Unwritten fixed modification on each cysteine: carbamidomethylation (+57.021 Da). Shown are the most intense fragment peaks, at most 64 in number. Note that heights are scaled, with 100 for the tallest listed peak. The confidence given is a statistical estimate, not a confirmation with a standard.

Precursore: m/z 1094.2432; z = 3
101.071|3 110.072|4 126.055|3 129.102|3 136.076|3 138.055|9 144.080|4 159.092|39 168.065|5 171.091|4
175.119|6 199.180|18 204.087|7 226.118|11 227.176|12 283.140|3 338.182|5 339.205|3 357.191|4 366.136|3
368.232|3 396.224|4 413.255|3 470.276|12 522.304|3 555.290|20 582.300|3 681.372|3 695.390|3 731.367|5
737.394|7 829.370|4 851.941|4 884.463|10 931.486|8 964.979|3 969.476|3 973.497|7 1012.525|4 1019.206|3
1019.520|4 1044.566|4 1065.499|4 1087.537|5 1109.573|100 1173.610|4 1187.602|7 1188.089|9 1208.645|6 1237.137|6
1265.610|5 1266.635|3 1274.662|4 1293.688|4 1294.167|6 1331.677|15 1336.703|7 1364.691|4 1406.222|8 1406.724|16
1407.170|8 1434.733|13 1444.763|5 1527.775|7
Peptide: ILWGPQLVTVHVKDENDQVPQFSQAIYR
Certainty: 0.99
Also possible: nothing close
Modifications: none | Calculated monoisotopic mass: 3279.7040 Da | Precursor error: +1.1 ppm | Matched intensity: 69% | Source protein: Cadherin-16 (Cdh16, O88338) | Position in protein: 107-134 | Species: Mus musculus | Measured neutral mass: 3279.708 Da | Order taken from the database: P5-Q6, T9-V10, H11-V12, K13-D17, S23-Q24, A25-I26
Annotated peaks:
101.071|3[Imm-Q] 110.072|4[Imm-H] 126.055|3[n/a] 129.102|3[n/a] 136.076|3[Imm-Y] 138.055|9[n/a] 144.080|4[n/a] 159.092|39[Imm-W] 168.065|5[n/a] 171.091|4[n/a]
175.119|6[y1] 199.180|18[a2] 204.087|7[n/a] 226.118|11[int PQ] 227.176|12[b2] 283.140|3[int GPQ] 338.182|5[y2] 339.205|3[int PQL] 357.191|4[int LWG] 366.136|3[n/a]
368.232|3[n/a] 396.224|4[int GPQL] 413.255|3[b3] 470.276|12[b4] 522.304|3[y4] 555.290|20[y9^2] 582.300|3[n/a] 681.372|3[n/a] 695.390|3[b6] 731.367|5[n/a]
737.394|7[y6] 829.370|4[n/a] 851.941|4[n/a] 884.463|10[y7] 931.486|8[n/a] 964.979|3[n/a] 969.476|3[y16^2] 973.497|7[n/a] 1012.525|4[y8] 1019.206|3[n/a]
1019.520|4[n/a] 1044.566|4[n/a] 1065.499|4[n/a] 1087.537|5[y18^2] 1109.573|100[y9] 1173.610|4[n/a] 1187.602|7[y20^2] 1188.089|9[n/a] 1208.645|6[y10] 1237.137|6[y21^2]
1265.610|5[n/a] 1266.635|3[n/a] 1274.662|4[n/a] 1293.688|4[n/a] 1294.167|6[n/a] 1331.677|15[n/a] 1336.703|7[y11] 1364.691|4[n/a] 1406.222|8[y24^2] 1406.724|16[b25-H2O^2]
1407.170|8[n/a] 1434.733|13[y25^2] 1444.763|5[n/a] 1527.775|7[y26^2]

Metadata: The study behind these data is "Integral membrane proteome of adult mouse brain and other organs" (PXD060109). The specimen is from Mus musculus. Experimental condition: genotype: wild type; material: kidney; extract: integral membrane fraction (carbonate-extracted); time: adult. Digest: trypsin.